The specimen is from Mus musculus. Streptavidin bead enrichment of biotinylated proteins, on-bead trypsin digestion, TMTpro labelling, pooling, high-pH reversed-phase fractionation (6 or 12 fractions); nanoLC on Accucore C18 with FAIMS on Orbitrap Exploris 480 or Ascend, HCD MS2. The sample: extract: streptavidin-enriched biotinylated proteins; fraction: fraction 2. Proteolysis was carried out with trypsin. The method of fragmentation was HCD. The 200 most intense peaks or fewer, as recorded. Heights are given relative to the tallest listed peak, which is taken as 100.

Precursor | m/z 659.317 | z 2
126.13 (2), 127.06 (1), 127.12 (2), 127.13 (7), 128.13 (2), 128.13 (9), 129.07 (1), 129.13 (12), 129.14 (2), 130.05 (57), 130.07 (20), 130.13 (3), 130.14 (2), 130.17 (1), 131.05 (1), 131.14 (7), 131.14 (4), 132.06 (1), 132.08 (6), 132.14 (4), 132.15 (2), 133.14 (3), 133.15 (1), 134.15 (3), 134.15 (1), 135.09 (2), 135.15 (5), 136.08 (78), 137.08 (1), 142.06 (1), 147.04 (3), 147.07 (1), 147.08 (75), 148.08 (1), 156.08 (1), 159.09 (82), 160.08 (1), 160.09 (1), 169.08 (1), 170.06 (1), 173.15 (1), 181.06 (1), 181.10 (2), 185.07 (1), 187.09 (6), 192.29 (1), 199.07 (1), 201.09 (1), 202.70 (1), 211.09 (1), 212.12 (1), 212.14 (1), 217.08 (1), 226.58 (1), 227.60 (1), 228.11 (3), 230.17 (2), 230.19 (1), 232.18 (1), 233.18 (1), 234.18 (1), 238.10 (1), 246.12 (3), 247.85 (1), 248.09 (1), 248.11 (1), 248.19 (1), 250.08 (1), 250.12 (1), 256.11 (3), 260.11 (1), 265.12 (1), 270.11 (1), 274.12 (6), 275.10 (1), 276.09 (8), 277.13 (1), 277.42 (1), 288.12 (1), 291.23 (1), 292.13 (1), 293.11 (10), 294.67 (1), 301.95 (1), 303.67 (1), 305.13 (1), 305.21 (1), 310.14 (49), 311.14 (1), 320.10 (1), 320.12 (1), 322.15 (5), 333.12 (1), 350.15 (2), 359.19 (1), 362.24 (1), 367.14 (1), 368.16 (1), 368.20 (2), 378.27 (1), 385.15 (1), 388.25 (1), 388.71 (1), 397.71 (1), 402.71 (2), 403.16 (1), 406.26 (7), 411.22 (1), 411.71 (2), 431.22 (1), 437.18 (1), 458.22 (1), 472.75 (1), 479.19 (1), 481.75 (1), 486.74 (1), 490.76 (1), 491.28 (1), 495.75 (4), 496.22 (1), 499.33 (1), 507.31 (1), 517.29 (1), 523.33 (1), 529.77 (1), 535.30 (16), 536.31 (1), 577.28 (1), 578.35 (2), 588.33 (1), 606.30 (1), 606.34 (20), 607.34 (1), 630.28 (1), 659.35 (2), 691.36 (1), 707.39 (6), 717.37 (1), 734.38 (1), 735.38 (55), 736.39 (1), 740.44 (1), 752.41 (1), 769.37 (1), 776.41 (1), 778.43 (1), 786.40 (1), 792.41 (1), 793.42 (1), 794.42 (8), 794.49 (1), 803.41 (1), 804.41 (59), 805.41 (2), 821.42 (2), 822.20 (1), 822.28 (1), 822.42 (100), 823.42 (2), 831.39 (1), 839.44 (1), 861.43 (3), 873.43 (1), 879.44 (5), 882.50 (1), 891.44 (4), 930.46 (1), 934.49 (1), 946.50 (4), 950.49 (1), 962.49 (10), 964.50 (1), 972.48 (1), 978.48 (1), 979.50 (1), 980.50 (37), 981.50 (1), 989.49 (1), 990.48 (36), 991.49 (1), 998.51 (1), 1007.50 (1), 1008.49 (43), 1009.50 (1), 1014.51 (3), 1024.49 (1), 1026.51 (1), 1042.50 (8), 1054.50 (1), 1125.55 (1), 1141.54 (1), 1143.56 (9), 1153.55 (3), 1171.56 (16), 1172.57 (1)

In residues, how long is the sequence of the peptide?
Length: 8 residues.

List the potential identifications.
[TMTpro]-TEAESWYQ
Assignment confidence: secure
Next best: none in contention

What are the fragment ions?
reporter (126.13), reporter (127.12), reporter (127.13), reporter (128.13), reporter (128.13), y(1)-H2O (129.07), reporter (129.13), reporter (129.14), reporter (130.13), reporter (130.14), reporter (131.14), reporter (131.14), reporter (132.14), reporter (132.15), reporter (133.14), reporter (133.15), reporter (134.15), reporter (134.15), reporter (135.15), immonium Y (136.08), immonium Y iso1 (137.08), y(1) (147.08), y(1) iso1 (148.08), immonium W (159.09), immonium W iso1 (160.09), internal-ES-H2O (199.07), internal-EA (201.09), internal-ES (217.08), internal-SW-CO (246.12), internal-SW-H2O (256.11), internal-AES-H2O (270.11), internal-SW (274.12), internal-AES (288.12), y(2)-H2O (292.13), y(2)-NH3 (293.11), tag ion (305.21), y(2) (310.14), y(2) iso1 (311.14), internal-WY-CO (322.15), internal-WY (350.15), a(1) (378.27), internal-ESW-H2O (385.15), internal-ESW (403.16), b(1) (406.26), internal-SWY (437.18), y(3)-NH3 (479.19), y(3) (496.22), a(2) (507.31), b(2)-H2O (517.29), b(2) (535.30), b(2) iso1 (536.31), a(3) (578.35), b(3)-H2O (588.33), b(3) (606.34), b(3) iso1 (607.34), a(4) (707.39), b(4)-H2O (717.37), b(4) (735.38), b(4) iso1 (736.39), a(5) (794.42), b(5)-H2O (804.41), b(5)-H2O iso1 (805.41), b(5) (822.42), b(5) iso1 (823.42), a(6) (980.50), a(6) iso1 (981.50), b(6)-H2O (990.48), b(6)-H2O iso1 (991.49), b(6) (1008.49), b(6) iso1 (1009.50), a(7) (1143.56), b(7)-H2O (1153.55), b(7) (1171.56), b(7) iso1 (1172.57)

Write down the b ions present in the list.
b1, b2, b3, b4, b5, b6 and b7.

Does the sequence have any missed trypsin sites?
Zero.

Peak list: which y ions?
y1, y2 and y3.